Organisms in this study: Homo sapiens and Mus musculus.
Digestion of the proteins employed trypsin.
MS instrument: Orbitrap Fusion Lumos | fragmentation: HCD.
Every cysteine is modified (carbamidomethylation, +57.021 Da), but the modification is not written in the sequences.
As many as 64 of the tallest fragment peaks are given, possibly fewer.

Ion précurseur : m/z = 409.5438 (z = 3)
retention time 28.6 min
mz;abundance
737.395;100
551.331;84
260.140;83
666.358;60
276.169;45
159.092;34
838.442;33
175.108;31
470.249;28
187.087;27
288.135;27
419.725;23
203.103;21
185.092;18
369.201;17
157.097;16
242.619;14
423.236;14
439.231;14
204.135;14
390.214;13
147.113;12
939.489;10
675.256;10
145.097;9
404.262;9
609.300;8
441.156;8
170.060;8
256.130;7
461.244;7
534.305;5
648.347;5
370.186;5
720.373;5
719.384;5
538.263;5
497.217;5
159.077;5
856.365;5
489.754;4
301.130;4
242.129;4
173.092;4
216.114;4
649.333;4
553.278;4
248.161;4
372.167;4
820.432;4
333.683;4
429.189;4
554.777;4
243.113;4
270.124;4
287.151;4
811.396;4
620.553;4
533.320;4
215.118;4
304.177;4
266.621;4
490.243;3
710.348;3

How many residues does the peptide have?
Peptide length = 10 residues.

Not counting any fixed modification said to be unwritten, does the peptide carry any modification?
No modifications to list.

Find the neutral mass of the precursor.
Computed: 1225.610 Da. Method: (m/z − 1.00728) × 3.

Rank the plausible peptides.
TWTTADFRTK
Match probability: 99%

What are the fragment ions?
mz,ion
145.097,TA-CO internal
147.113,y1
159.092,imm W
173.092,TA internal
175.108,TT-CO internal
185.092,TT-H2O internal
203.103,TT internal
248.161,y2
260.140,a2
270.124,b2-H2O
276.169,y4^2
288.135,b2
304.177,FR internal
333.683,y5^2
369.201,y6^2
404.262,y3
419.725,y7^2
461.244,y8-H2O^2
470.249,y8^2
490.243,ADFR internal
533.320,y4-H2O
534.305,y4-NH3
551.331,y4
554.777,y9-NH3^2
648.347,y5-H2O
649.333,y5-NH3
666.358,y5
719.384,y6-H2O
720.373,y6-NH3
737.395,y6
820.432,y7-H2O
838.442,y7
939.489,y8

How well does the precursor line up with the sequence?
Compared with the calculated m/z (409.5437), the error amounts to +0.4 ppm.